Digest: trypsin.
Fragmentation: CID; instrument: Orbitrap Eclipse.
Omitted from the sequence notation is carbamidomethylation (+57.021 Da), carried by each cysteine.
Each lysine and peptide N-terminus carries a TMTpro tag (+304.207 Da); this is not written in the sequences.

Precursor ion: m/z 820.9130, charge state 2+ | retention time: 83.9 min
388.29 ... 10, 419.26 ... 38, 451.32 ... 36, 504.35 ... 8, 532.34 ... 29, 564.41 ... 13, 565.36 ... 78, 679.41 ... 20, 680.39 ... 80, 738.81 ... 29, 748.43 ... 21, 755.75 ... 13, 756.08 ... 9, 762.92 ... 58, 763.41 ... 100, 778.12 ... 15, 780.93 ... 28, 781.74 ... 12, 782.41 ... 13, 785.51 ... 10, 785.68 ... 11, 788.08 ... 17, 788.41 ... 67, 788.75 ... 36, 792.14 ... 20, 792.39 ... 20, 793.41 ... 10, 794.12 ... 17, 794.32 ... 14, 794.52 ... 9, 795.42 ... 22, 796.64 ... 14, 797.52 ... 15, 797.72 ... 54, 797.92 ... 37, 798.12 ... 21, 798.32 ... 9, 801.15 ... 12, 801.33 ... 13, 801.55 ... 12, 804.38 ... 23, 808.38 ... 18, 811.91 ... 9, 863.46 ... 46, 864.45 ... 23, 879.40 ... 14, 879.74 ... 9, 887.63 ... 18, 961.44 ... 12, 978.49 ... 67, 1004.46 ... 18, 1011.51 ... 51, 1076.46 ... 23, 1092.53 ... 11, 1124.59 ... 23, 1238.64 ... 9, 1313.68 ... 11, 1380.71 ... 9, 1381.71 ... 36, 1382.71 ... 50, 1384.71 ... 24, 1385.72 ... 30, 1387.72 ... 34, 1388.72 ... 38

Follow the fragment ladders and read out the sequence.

The precursor at m/z 820.9130, charge 2+, has a neutral mass of 1639.811 Da.

y-ion series, C-terminus onward, starting at 19.018 (water plus a proton):
y1 451.32: +432.30 = K(+304.21)
y2 565.36: +114.04 = N
y3 680.39: +115.03 = D
y4 795.42: +115.03 = D
MH+ minus the last y ion: 845.40 = a gap of unknown composition

Here is the b series, read from the N-terminus and starting from a proton (1.007):
b1 419.26: +418.25 = N with the terminal +304.21
b2 532.34: +113.08 = L/I
b3 679.41: +147.07 = F
b? 961.44: +282.03 = a gap of unknown composition
b? 1076.46: +115.02 = D
Whole peptide (MH+, less water) minus the last b ion: 546.35 = a gap that could be K(+304.21) + N

Given the precursor mass, the b ion at 679.41 and the y ion at 795.42 break bonds that are 167.00 apart: S(+79.97)

NIFS(ph)DDNK is the matched peptide, and its calculated mass is 1639.810 Da. Telling L from I takes more than these masses.

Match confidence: 99%
Peak labels: 451.32 is y1; 565.36 is y2; 680.39 is y3; 795.42 is y4; 419.26 is b1; 532.34 is b2; 679.41 is b3; 961.44 is b5; 1076.46 is b6; 864.45 is y5-H3PO4; 1011.51 is y6-H3PO4; 1124.59 is y7-H3PO4; 748.43 is b4-H3PO4; 863.46 is b5-H3PO4; 978.49 is b6-H3PO4; 1092.53 is b7-H3PO4; 504.35 is a2; 811.91 is p-H2O^2